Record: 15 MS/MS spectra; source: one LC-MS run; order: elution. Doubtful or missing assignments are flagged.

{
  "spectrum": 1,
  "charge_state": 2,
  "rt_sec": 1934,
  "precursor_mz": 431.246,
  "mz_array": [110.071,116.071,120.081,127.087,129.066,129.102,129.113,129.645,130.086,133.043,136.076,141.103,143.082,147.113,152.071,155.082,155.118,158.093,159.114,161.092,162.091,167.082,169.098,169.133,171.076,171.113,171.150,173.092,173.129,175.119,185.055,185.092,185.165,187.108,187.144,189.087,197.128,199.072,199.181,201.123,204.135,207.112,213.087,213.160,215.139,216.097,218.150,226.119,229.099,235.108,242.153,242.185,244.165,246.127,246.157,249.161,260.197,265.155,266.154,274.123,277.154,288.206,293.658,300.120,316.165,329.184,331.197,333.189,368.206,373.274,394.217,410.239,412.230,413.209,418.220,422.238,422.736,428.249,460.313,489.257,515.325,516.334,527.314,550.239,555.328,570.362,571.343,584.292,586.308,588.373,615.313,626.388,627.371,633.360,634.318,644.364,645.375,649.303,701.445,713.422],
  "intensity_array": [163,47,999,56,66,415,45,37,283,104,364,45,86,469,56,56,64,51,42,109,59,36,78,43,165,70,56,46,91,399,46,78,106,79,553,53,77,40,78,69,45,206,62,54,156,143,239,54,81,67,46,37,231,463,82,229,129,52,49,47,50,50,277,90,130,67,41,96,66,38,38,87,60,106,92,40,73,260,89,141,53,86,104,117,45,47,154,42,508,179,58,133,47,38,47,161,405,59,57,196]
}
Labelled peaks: y1 = 147.113, y2 = 260.197, y3 = 373.274, y4 = 460.313, y5 = 588.373, y6 = 701.445, b2 = 274.123, y1-H2O = 129.102, y1-NH3 = 130.086, y2-H2O = 242.185, y5-H2O = 570.362, y5-NH3 = 571.343, b5-H2O = 584.292, a1 = 133.043, a2 = 246.127, p-H2O++ = 422.238, p-NH3++ = 422.736
Possible sequences:
1) C[Carbamidomethyl]IQSILK: 0.90

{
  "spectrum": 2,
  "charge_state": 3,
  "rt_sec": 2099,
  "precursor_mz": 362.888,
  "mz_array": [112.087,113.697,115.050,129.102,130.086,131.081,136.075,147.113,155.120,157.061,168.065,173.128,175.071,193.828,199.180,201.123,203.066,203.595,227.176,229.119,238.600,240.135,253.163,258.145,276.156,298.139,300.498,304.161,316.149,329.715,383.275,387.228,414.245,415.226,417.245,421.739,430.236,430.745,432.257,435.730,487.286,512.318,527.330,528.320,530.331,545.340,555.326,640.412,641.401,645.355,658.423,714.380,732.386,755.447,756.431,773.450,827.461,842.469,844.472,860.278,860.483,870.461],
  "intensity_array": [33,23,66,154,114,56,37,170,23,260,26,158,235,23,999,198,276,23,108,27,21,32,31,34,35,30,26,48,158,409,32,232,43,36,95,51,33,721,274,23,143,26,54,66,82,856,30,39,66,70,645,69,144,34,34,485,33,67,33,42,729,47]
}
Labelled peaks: y1 = 147.113, y2 = 276.156, y3 = 432.257, y4 = 545.340, y5 = 658.423, y5++ = 329.715, y6 = 773.450, y6++ = 387.228, y7 = 860.483, y7++ = 430.745, y8++ = 487.286, b2 = 227.176, y1-H2O = 129.102, y1-NH3 = 130.086, y2-H2O = 258.145, y3-H2O = 414.245, y3-NH3 = 415.226, y4-H2O = 527.330, y5-H2O = 640.412, y5-NH3 = 641.401, y6-H2O = 755.447, y6-NH3 = 756.431, y7-H2O = 842.469, y7-H2O++ = 421.739, a2 = 199.180, IS-CO internal = 173.128, SD-CO internal = 175.071, IS internal = 201.123, SD internal = 203.066, DI internal = 229.119, ISD-H2O internal = 298.139, ISD internal = 316.149, IIR internal = 383.275, IIRE internal = 512.318, imm R-NH3 = 112.087
Possible sequences:
1) LISDIIREK: 0.99

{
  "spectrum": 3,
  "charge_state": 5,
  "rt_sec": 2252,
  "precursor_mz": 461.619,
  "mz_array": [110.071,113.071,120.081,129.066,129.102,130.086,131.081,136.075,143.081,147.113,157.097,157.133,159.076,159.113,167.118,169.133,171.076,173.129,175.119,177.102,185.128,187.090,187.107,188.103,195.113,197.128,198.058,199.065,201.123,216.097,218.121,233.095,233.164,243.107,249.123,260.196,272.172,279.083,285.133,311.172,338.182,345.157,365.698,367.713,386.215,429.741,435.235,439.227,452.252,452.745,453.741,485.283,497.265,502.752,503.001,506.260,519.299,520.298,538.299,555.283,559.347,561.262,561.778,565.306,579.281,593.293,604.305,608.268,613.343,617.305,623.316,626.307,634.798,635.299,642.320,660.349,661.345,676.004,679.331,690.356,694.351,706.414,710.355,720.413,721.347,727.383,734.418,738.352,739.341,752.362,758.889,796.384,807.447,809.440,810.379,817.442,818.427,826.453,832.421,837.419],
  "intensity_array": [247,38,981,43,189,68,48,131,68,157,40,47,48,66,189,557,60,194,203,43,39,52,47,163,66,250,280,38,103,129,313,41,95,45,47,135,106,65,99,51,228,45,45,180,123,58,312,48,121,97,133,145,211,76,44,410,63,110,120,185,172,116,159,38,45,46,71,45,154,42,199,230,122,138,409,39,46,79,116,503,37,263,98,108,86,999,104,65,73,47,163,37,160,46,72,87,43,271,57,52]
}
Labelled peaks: y1 = 175.119, y2 = 338.182, y3 = 435.235, y3++ = 218.121, y6 = 690.356, y8++ = 497.265, y10++ = 626.307, y12++ = 758.889, y12+++ = 506.260, y13++ = 832.421, y13+++ = 555.283, y14+++ = 604.305, y15+++ = 623.316, y16+++ = 642.320, y17+++ = 676.004, b2 = 279.083, y10-H2O++ = 617.305, TGG internal = 216.097, imm H = 110.071, imm F = 120.081, imm Y = 136.075
Possible sequences:
1) M[Oxidation]MTGGFFHKEEFRPSAPYR: 0.50
2) MM[Oxidation]TGGFFHKEEFRPSAPYR: 0.45
The fragments leave the site open.

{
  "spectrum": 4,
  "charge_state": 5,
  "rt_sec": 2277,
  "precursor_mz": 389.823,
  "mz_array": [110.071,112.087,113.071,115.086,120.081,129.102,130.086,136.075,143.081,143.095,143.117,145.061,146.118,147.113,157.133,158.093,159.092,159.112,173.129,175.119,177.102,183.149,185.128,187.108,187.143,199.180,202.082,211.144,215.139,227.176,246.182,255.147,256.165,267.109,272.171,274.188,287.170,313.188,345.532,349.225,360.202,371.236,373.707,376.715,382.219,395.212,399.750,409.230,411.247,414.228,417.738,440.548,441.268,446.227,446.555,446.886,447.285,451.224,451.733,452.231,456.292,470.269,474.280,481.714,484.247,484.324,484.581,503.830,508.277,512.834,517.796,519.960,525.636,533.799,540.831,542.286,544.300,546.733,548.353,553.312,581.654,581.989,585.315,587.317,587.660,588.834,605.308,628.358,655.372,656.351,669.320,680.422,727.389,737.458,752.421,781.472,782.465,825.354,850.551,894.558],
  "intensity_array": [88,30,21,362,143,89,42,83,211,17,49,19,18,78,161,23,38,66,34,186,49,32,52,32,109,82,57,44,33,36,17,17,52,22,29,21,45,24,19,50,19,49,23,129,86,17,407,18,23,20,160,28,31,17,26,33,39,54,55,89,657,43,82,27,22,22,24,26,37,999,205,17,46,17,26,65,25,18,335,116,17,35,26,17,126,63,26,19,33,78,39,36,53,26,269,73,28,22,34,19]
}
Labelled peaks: y1 = 175.119, y2 = 272.171, y4 = 470.269, y6++ = 382.219, y6+++ = 255.147, y7++ = 417.738, y8++ = 474.280, y9++ = 517.796, y9+++ = 345.532, y10++ = 553.312, y11++ = 588.834, y14+++ = 525.636, y15+++ = 587.660, b2 = 185.128, y1-NH3 = 158.093, y6-NH3++ = 373.707, a2 = 157.133, AWR internal = 414.228, WRLE internal = 585.315, imm H = 110.071, imm R-NH3 = 112.087, imm W = 159.092
Possible sequences:
1) IAWRLEAASLAHRPTPR: 0.99

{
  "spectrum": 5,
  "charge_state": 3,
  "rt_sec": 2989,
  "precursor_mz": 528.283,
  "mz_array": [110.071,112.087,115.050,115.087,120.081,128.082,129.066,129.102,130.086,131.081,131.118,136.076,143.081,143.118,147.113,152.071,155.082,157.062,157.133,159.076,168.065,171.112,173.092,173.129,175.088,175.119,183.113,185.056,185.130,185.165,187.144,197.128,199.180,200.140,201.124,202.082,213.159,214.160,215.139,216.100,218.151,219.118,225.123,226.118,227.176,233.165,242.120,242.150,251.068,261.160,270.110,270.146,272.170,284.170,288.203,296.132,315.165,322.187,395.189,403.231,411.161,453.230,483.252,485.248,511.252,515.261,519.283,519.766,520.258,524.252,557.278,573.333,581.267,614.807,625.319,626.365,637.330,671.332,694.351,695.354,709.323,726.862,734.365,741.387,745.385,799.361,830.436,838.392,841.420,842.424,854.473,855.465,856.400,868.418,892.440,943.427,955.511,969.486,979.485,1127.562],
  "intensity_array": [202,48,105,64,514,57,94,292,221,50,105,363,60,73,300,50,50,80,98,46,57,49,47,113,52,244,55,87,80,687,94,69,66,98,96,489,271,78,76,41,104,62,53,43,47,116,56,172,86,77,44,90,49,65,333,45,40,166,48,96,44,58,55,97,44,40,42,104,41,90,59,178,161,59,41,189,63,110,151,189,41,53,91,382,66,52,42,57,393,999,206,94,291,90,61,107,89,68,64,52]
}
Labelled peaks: y1 = 147.113, y2 = 284.170, y4 = 485.248, y5 = 671.332, y7 = 856.400, y8 = 969.486, y10 = 1127.562, y11++ = 614.807, b2 = 242.150, y1-H2O = 129.102, y1-NH3 = 130.086, y7-H2O = 838.392, y13-NH3++ = 726.862, b2-NH3 = 225.123, imm H = 110.071
Possible sequences:
1) IQLTSALGQWSNHK: 0.90

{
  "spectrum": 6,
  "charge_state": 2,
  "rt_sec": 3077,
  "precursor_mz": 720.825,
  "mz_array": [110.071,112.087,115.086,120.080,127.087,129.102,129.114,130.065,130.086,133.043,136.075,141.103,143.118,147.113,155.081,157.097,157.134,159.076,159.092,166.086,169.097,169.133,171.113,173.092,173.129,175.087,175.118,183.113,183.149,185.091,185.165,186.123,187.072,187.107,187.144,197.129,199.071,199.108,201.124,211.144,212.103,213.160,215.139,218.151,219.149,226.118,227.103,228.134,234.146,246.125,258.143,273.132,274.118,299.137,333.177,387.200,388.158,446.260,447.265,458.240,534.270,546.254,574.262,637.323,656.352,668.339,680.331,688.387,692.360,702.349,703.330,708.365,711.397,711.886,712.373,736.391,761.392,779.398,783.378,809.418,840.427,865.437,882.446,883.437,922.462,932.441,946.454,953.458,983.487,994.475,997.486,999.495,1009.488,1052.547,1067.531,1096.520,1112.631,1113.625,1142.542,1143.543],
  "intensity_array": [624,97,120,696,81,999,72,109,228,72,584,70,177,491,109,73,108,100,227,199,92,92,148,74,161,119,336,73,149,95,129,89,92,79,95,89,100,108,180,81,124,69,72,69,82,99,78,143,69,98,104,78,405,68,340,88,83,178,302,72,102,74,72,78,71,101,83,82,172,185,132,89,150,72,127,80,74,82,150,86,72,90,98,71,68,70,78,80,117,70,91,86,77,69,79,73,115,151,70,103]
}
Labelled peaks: nothing assigned
Possible sequences: no reliable match

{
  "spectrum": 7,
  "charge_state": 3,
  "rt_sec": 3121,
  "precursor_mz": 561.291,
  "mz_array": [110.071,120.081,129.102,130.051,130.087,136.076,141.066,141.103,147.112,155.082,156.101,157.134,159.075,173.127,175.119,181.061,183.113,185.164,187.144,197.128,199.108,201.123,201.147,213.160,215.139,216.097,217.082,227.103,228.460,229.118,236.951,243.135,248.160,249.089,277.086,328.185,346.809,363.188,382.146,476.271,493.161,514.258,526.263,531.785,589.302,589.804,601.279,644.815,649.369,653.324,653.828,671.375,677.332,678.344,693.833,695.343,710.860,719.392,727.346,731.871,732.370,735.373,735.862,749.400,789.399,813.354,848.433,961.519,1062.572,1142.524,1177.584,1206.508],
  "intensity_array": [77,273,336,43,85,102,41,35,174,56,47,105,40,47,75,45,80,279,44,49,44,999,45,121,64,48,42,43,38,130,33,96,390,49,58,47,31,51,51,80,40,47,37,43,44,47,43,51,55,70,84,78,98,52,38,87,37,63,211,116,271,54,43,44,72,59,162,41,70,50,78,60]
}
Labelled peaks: nothing assigned
Possible sequences: no peptide assigned
A peptide near this m/z would explain some peaks: DIM[Oxidation]EDTIEDKLDTK/3 at m/z 561.26, with y1 = 147.112, b2 = 229.118, y2 = 248.160, y3 = 363.188, y4 = 476.271, y6 = 719.392, y7 = 848.433, y8 = 961.519, y9 = 1062.572

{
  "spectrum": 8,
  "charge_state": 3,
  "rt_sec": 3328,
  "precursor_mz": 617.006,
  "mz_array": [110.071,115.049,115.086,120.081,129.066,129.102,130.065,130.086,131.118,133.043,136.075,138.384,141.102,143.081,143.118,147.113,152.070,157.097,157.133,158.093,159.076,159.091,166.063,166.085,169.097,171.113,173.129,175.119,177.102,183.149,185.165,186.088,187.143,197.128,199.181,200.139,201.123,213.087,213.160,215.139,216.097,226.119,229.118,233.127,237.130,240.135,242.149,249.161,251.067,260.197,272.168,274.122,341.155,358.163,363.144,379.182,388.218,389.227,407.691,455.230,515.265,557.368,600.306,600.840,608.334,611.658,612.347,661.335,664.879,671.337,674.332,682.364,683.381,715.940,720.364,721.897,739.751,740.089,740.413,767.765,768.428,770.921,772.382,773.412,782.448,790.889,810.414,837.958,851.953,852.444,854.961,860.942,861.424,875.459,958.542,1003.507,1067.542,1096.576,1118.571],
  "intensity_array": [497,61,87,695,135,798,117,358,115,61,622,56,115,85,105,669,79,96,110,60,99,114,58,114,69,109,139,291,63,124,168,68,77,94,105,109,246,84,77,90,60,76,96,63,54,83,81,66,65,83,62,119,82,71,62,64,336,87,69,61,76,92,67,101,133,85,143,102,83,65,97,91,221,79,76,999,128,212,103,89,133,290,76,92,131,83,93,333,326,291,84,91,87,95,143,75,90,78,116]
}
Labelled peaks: y1 = 147.113, y12++ = 740.413, b5 = 612.347, b6 = 683.381, b7 = 782.448, b10++ = 608.334, b11++ = 664.879, b12++ = 721.897, b14++ = 851.953, y1-H2O = 129.102, y1-NH3 = 130.086, y14-H2O++ = 837.958, b3-NH3++ = 177.102, imm Y = 136.075
Possible sequences:
1) RNVIEAVYNRLNPYK: 0.85

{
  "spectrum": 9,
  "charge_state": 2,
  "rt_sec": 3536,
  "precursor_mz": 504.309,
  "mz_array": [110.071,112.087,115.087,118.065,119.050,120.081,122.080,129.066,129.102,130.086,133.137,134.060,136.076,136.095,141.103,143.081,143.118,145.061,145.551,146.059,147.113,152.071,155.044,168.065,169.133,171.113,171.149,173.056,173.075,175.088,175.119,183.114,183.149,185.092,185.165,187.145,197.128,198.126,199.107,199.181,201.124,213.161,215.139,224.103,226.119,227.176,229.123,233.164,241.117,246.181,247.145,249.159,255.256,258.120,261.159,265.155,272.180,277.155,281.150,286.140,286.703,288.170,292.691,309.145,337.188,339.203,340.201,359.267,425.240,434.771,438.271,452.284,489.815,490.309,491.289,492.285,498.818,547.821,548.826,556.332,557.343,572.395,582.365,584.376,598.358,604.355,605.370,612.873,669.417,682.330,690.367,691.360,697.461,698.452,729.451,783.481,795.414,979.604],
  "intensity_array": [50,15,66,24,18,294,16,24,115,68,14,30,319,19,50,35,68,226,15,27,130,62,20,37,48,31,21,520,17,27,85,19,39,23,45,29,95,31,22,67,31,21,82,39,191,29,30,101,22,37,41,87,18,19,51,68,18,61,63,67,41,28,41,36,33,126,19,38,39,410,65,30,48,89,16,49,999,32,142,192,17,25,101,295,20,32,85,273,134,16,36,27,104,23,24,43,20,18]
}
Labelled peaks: y1 = 175.119, y5 = 556.332, y6 = 669.417, b2 = 226.119, b3 = 339.203, b4 = 452.284, a2 = 198.126, imm R-NH3 = 112.087
Possible sequences:
1) QPLLPRGAR: 0.85

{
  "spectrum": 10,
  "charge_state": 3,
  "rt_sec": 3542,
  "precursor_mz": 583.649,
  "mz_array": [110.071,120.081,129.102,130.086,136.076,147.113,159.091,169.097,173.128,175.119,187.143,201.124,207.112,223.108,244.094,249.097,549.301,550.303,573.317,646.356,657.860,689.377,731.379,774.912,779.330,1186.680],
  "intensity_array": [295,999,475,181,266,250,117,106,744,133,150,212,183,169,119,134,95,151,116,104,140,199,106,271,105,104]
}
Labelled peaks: y1 = 147.113, y3++ = 187.143, y10 = 1186.680, y11++ = 657.860, y13++ = 774.912, b2 = 201.124, y1-H2O = 129.102, y1-NH3 = 130.086, a2 = 173.128, QD internal = 244.094, imm F = 120.081
Possible sequences:
1) SLSFQDMNLSRPLLK: 0.90

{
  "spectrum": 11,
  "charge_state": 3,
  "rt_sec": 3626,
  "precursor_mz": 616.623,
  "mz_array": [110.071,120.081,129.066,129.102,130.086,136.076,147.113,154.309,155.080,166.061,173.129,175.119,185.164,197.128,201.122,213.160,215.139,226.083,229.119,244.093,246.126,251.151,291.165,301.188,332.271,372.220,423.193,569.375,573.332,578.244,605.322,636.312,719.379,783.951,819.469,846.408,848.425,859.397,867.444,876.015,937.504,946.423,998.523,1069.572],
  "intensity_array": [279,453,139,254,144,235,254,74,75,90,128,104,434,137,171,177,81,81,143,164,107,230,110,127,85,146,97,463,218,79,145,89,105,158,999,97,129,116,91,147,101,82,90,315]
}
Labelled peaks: nothing assigned
Possible sequences: no reliable match

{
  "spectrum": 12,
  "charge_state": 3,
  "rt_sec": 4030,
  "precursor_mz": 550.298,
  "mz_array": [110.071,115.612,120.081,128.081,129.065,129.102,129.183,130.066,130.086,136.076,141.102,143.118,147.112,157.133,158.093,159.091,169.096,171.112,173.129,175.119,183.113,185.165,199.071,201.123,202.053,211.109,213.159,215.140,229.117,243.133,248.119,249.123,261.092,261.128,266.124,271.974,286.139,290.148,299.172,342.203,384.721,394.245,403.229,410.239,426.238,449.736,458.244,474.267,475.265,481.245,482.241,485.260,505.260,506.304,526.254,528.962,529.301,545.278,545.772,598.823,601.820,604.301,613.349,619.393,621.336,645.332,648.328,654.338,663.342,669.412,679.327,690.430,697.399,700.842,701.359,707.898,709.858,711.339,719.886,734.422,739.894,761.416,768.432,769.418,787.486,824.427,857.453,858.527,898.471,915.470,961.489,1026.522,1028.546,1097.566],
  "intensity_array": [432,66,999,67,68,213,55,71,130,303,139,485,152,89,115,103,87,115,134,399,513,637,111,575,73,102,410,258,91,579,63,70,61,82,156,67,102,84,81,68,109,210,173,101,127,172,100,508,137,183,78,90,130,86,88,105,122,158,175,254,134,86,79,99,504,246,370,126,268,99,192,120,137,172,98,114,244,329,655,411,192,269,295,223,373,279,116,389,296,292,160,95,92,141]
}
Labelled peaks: y1 = 175.119, y2 = 290.148, y3 = 403.229, y4 = 474.267, y5 = 621.336, y6 = 734.422, y12++ = 739.894, b2 = 171.112, b3 = 299.172, b6 = 697.399, b7 = 768.432, b7++ = 384.721, b8 = 915.470, b8++ = 458.244, b9 = 1028.546, y1-NH3 = 158.093, y5-NH3 = 604.301, y12-CH4SO++ = 707.898, a2 = 143.118, imm F = 120.081
Possible sequences:
1) GIQRLEAM[Oxidation]LFALDR: 0.99
Apparently also in the isolation window: LVLEVAQHLGESTVR/3 at m/z 550.98, with b2 = 213.159, y6 = 648.328, y7 = 761.416, y8 = 898.471, y10 = 1097.566

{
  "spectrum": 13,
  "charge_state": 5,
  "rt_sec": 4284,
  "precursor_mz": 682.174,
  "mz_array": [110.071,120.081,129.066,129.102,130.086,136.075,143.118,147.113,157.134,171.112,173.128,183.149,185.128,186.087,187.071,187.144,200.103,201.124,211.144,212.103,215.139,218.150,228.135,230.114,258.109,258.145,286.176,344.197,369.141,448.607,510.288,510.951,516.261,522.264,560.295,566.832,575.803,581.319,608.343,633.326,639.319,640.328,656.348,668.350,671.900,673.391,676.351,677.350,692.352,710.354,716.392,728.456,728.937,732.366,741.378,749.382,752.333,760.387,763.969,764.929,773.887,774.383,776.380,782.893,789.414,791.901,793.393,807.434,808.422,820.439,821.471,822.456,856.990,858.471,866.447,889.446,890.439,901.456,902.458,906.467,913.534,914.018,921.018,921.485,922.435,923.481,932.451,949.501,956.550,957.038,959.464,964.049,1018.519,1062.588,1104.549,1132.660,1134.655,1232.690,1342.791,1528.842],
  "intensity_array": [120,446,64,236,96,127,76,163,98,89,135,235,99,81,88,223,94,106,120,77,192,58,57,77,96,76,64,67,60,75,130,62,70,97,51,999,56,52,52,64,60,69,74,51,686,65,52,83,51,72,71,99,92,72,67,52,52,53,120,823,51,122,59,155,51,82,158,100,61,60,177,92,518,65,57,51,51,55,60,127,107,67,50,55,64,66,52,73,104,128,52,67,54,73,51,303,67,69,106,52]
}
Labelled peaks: y1 = 147.113, y11 = 1132.660, y11++ = 566.832, y13 = 1342.791, y13++ = 671.900, y14++ = 728.456, y15++ = 763.969, y17++ = 856.990, y18++ = 921.018, y19++ = 956.550, y23++ = 1134.655, b2 = 215.139, b6 = 710.354, y1-H2O = 129.102, y1-NH3 = 130.086, b3-H2O = 344.197, b6-H2O = 692.352, b7-H2O = 793.393, b8-H2O = 906.467, a2 = 187.144, GA internal = 129.066, GL-CO internal = 143.118, AL-CO internal = 157.134, GL internal = 171.112, VT-CO internal = 173.128, LP-CO internal = 183.149, AL internal = 185.128, QG internal = 186.087, GE internal = 187.071, AQ internal = 200.103, VT internal = 201.124, LP internal = 211.144, LN internal = 228.135, GEA internal = 258.109, SGL internal = 258.145, imm H = 110.071, imm F = 120.081
Possible sequences:
1) LTFFNSTLNTSGLVAQGEALPIPGAHRPGLVTK: 0.90

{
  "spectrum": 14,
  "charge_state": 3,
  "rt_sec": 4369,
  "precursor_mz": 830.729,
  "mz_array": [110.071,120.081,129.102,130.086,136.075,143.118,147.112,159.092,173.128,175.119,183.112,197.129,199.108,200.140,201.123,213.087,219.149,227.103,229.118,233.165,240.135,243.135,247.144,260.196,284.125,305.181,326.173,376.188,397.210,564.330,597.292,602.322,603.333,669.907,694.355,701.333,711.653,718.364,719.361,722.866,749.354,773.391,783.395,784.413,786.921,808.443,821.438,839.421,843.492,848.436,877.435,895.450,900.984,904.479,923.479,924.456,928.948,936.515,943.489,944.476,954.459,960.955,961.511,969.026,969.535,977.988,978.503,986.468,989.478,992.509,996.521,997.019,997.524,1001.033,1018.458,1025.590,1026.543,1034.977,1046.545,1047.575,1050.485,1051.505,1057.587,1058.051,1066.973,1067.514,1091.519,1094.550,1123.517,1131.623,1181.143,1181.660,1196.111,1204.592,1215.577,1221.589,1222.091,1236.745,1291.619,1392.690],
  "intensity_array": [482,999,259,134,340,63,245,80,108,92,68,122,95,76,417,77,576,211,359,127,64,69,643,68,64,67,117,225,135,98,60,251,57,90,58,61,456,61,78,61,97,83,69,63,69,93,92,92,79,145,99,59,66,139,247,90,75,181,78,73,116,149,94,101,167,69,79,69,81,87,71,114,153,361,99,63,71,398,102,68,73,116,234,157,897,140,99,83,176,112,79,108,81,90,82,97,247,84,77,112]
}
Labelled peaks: nothing assigned
Possible sequences: unassigned

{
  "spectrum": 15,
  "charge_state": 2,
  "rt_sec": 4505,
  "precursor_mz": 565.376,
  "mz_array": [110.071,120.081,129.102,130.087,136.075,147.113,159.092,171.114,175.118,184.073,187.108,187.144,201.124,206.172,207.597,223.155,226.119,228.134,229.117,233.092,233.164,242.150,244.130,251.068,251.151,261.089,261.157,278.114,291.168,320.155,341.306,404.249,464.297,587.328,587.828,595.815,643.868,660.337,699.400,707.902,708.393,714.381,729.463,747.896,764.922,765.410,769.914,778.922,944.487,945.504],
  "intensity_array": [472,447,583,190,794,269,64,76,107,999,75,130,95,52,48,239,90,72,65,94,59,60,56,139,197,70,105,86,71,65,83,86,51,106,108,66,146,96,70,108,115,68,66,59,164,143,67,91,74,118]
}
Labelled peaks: nothing assigned
Possible sequences: unassigned

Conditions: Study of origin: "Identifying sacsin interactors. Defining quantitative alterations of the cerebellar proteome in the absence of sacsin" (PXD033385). Species in the dataset: Homo sapiens and Mus musculus. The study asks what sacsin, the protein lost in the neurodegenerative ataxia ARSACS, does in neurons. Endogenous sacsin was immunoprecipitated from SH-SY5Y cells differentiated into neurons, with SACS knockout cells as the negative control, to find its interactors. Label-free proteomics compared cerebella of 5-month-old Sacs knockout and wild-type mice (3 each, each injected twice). Conditions of this sample: strain: C57BL/6; material: cerebellum; genotype: Sacs knockout; extract: whole tissue lysate (8 M urea); method: Orbitrap Exploris 480. The protease here was trypsin. MS/MS fragmentation: HCD.